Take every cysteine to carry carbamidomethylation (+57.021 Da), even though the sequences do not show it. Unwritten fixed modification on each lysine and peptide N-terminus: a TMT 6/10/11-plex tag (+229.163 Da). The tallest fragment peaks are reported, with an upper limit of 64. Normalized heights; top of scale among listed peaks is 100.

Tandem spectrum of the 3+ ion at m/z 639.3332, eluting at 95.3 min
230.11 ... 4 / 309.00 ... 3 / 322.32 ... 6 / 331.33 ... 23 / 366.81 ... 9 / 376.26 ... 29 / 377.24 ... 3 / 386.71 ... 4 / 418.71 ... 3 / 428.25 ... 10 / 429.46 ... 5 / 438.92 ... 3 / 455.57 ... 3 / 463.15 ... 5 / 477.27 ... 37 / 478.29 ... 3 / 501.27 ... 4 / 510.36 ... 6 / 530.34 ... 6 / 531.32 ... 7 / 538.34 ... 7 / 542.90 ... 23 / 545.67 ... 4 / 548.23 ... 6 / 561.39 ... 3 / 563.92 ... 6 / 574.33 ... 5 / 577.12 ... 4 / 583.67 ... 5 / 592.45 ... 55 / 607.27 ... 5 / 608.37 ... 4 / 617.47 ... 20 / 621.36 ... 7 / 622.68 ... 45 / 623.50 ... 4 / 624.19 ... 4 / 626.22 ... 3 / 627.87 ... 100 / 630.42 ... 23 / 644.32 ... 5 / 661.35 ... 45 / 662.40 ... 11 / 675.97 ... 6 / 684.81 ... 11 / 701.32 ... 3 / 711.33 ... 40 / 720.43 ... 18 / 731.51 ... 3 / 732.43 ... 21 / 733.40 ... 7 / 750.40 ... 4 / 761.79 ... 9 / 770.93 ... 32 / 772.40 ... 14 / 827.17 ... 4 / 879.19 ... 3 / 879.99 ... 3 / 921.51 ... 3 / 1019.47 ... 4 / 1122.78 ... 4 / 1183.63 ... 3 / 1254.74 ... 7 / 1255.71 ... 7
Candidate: DSVLQSCFDSATK
Confidence: 99%
Explained intensity: 46% | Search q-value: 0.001 | Source protein: AMP deaminase (PAPYR_3742, A0ABQ8UNI2) | Order not fixed by the main ion series: D1-L4, S6-C7, D9-S10
Explained peaks: y1 = 376.26, y1+i = 377.24, y2 = 477.27, y2+i = 478.29, b7^2 = 510.36, y3-H2O = 530.34, y3 = 548.23, y4-H2O = 617.47, y9-H2O^2 = 627.87, b4 = 644.32, b11-H2O^2 = 711.33, b11^2 = 720.43, y5-H2O = 732.43, y5 = 750.40, b12-H2O^2 = 761.79, b12^2 = 770.93, b5 = 772.40, b7 = 1019.47

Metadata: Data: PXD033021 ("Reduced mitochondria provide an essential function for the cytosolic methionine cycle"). The sample was prepared from Paratrimastix pyriformis. Sample conditions: material: cells; tmt channels: differential centrifugation subcellular fractions (LOPIT). Proteolysis was carried out with trypsin. Note that the data were acquired on Orbitrap Fusion with CID fragmentation. Fragment m/z values are accurate only to about 0.5.